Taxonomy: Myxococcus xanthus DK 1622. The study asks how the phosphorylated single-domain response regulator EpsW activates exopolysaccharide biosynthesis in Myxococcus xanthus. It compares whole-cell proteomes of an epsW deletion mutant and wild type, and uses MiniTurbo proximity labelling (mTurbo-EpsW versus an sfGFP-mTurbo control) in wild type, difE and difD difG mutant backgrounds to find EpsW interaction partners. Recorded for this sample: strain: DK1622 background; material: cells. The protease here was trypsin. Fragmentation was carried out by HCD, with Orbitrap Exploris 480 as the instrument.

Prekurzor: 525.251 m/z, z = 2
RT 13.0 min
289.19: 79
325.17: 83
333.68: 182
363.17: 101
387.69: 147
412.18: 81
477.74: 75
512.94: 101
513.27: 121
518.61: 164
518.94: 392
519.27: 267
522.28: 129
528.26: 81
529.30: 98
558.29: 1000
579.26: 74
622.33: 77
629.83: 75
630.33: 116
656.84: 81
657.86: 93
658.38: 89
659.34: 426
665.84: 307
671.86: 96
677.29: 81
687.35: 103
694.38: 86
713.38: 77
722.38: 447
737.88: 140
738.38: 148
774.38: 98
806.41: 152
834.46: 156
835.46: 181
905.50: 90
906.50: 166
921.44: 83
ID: AGDFTPGDAAK (confidence 99%)
Modifications: none
Calculated mass: 1048.4825 Da
Share of listed intensity explained: 28%
Bond coverage: 5 of 10
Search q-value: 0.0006
Source protein: Adenylosuccinate lyase (purB, Q1DAL5)
Position in protein: 52-62
Organism: Myxococcus xanthus
Interpreted peaks: 289.19 y(3), 412.18 int. PGDAA, 558.29 y(6), 659.34 y(7), 806.41 y(8), 921.44 y(9)